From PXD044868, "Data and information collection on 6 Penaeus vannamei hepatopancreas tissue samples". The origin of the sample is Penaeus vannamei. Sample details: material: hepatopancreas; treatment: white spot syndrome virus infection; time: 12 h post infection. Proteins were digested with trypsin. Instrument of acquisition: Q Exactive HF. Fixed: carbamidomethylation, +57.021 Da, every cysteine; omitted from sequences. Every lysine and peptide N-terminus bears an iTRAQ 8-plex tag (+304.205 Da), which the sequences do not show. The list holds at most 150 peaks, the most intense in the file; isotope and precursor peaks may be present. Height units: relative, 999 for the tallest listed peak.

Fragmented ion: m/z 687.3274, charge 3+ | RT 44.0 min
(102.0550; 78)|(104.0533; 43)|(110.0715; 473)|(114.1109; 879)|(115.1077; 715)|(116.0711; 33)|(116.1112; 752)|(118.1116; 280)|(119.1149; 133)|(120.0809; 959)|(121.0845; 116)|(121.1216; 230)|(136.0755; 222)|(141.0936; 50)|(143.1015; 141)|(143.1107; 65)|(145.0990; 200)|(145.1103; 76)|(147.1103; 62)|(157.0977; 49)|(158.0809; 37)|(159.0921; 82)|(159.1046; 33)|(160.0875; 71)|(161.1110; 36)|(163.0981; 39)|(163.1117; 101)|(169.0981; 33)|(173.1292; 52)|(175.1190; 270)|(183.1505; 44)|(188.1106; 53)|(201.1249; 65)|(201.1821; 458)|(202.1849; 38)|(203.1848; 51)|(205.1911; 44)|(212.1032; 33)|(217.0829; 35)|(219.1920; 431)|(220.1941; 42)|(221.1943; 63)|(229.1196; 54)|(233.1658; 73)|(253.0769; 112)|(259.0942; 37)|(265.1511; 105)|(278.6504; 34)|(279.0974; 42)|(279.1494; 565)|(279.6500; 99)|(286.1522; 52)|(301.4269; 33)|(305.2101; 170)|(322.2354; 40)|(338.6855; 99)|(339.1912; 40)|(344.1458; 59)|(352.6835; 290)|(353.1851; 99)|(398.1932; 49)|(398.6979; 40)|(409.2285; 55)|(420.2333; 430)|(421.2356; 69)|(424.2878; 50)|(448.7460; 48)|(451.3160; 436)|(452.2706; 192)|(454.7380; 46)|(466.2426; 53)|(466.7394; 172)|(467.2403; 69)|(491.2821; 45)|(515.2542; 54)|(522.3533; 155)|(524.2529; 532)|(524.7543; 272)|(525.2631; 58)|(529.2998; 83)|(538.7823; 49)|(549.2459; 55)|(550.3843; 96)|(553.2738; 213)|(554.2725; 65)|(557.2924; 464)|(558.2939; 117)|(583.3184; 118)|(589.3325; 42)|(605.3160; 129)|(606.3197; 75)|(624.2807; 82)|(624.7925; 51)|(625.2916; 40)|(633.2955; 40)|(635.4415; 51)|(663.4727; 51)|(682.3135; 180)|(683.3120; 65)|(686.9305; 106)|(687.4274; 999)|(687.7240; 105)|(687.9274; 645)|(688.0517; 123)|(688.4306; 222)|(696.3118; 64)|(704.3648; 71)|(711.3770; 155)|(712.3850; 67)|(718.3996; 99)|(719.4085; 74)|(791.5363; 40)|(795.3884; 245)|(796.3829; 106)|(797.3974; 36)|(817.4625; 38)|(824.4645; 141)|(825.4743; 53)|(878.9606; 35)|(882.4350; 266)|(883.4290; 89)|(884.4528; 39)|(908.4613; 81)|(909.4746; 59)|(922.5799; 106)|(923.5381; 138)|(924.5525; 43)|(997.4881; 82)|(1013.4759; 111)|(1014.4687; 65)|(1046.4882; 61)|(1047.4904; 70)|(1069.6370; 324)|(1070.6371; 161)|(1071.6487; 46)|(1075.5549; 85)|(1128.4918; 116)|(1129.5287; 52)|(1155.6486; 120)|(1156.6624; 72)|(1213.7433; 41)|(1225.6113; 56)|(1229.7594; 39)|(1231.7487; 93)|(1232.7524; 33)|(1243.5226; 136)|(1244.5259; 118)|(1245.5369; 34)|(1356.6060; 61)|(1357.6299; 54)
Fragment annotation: 175.1190: y1, 466.2426: y3, 1013.4759: y8, 1128.4918: y9, 1243.5226: y10, 1356.6060: y11, 420.2333: b1, 557.2924: b2, 279.1494: b2++, 704.3648: b3, 352.6835: b3++, 817.4625: b4, 409.2285: b4++, 466.7394: b5++, 1047.4904: b6, 524.2529: b6++, 286.1522: y2-NH3, 515.2542: b6-H2O++, 529.2998: a2, 344.1458: int. LDD, 102.0550: imm(E), 104.0533: imm(M), 110.0715: imm(H), 136.0755: imm(Y), 305.2101: tag ion, 114.1109: tag reporter, 115.1077: tag reporter, 116.1112: tag reporter, 118.1116: tag reporter, 119.1149: tag reporter, 121.1216: tag reporter, 279.6500: b2++ M+1, 353.1851: b3++ M+1, 421.2356: b1 M+1, 467.2403: b5++ M+1, 524.7543: b6++ M+1, 558.2939: b2 M+1, 1244.5259: y10 M+1, 1245.5369: y10 M+2
Matches:
1. DHFLDDM(ox)SLEAYQR (prob. 0.99)
Molecular formula: C82[13C]7H134N23[15N]O30S
Theoretical neutral mass: 2058.9624 Da
Share of listed intensity explained: 41%
Backbone bonds with an ion: 8 of 13
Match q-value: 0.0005
Source protein: DUF885 domain-containing protein (C7M84_006195, A0A423TFI1)
Measured neutral mass: 2058.960 Da
Cleavage: one end was not made by the enzyme
Residues the ladder does not order: M7-A11, Y12-Q13